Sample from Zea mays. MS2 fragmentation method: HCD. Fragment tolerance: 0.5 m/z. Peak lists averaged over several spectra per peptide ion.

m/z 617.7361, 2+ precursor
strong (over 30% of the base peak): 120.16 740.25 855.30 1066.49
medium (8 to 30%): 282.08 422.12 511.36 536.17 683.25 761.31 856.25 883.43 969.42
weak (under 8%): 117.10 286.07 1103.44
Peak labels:
| m/z | ion |
|---|---|
| 120.16 | imm(F) |
| 422.12 | y3 |
| 536.17 | y4 |
| 683.25 | y5 |
| 740.25 | y6 |
| 855.30 | y7 |
| 856.25 | y7 isotope |
What it could be:
  M[Oxidation]MTDGFNSC[Carbamidomethyl]R (prob. 60%)
  MM[Oxidation]TDGFNSC[Carbamidomethyl]R (prob. 40%)
The doubt is over which residue is modified.